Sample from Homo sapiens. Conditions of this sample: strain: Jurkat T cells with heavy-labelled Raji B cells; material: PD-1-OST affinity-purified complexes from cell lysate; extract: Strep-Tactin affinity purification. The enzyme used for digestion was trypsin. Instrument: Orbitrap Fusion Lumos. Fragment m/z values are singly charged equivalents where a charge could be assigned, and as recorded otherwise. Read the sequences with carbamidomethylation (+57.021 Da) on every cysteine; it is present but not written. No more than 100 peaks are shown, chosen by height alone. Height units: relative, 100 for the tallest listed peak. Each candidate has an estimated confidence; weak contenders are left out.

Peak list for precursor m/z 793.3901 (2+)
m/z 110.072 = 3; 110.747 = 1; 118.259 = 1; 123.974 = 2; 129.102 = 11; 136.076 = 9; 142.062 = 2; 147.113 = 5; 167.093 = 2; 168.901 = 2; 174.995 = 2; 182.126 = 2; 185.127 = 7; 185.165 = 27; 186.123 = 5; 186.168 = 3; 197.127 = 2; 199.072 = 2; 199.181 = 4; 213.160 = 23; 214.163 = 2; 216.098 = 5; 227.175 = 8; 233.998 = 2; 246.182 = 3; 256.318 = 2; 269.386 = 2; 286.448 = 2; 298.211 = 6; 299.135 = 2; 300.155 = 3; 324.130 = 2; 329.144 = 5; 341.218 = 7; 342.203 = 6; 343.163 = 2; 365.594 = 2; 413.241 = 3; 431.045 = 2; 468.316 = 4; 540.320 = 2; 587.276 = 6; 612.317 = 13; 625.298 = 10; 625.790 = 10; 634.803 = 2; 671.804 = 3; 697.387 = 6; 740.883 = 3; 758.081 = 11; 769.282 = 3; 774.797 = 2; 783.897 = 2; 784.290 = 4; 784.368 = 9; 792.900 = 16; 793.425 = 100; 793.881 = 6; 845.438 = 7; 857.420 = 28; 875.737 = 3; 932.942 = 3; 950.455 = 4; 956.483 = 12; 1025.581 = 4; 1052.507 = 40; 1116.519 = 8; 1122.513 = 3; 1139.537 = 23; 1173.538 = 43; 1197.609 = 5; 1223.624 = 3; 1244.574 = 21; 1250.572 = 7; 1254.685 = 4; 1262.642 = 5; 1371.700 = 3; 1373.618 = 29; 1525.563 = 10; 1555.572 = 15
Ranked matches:
1) IVEAGCVCNDAVIR(+10.01) 0.99
Mods: a heavy SILAC label on R14 | Formula: C58[13C]6H110N16[15N]4O22S2 | Backbone bonds with an ion: 10 of 13 | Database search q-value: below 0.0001 | Neutral mass: 1584.766 Da
Assignments: y1 (185.127), a2 (185.165), a2 M+1 (186.168), b2 (213.160), b2 M+1 (214.163), y2 (298.211), VEA internal (300.155), b3 (342.203), b4 (413.241), y4 (468.316), y10^2 (587.276), y6 (697.387), y7 (857.420), y8 (956.483), y9 (1116.519), y10 (1173.538), y11 (1244.574), y12 (1373.618)